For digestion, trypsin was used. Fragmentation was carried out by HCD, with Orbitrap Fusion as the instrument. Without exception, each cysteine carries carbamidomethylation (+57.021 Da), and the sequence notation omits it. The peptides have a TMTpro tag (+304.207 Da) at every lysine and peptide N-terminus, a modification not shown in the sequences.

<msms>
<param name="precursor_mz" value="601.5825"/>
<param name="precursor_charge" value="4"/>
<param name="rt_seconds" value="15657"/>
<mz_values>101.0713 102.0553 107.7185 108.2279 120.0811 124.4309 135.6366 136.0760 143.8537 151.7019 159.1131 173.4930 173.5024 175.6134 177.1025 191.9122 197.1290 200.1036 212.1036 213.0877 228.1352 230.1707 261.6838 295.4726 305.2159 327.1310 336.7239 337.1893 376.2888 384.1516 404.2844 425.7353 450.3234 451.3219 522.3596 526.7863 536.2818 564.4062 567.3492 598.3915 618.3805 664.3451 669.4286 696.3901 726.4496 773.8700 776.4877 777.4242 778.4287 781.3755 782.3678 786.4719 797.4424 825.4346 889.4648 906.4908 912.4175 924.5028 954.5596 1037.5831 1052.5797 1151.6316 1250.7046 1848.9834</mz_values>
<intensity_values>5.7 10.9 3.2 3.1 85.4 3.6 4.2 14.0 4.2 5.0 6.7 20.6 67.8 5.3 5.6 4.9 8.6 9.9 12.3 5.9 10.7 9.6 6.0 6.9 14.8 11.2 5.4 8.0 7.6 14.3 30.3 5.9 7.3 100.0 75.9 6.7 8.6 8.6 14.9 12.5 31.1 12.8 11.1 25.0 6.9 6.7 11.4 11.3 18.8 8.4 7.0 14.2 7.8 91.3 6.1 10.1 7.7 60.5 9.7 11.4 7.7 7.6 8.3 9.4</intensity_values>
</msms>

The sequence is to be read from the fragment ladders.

For the precursor at m/z 601.5825 in charge state 4+, the neutral mass is 2402.301 Da.

y ladder as read from the C-terminus, with water plus a proton (19.018) as the base:
y1 451.3219: +432.3041 = K(+304.21)
y2 522.3596: +71.0377 = A
y3 669.4286: +147.0690 = F
y4 726.4496: +57.0210 = G
y 1052.5797: +326.1301 = a mass that would fit Y + Y
Taking the last y ion from MH+ leaves 1350.73 = an open gap

For the b series, read from the N-terminus and start from a proton (1.007):
b1 404.2844: +403.2771 = V with the terminal +304.21
b2 567.3492: +163.0648 = Y
b3 696.3901: +129.0409 = E
b4 825.4346: +129.0445 = E
b5 924.5028: +99.0682 = V
b6 1037.5831: +113.0803 = L/I
b7 1151.6316: +114.0485 = N
b8 1250.7046: +99.0730 = V

Across the two ladders, b 1250.7046 to the complement of y 1052.5797: 101.03 = T

These singly charged ions give only part of the sequence: VYEEVLNVT[gap 326.1301]GFAK. Any L could be I.

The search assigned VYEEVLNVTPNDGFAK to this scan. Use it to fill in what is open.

326.1301 Da is PND, whose residues add up to 326.123.
Peptide mass: 2402.298 Da (calculated).

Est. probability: 99%
Annotation:
451.3219 y1
825.4346 b4
120.0811 immonium F
522.3596 y2
924.5028 b5
404.2844 b1
696.3901 b3
567.3492 b2
305.2159 tag ion
384.1516 PNDG internal
136.0760 immonium Y
212.1036 PN internal
1037.5831 b6
327.1310 PND internal
669.4286 y3
102.0553 immonium E
228.1352 LN internal
906.4908 b5-H2O
1250.7046 b8
797.4424 a4
1052.5797 y7
376.2888 a1
1151.6316 b7
726.4496 y4
526.7863 y7++
261.6838 y2++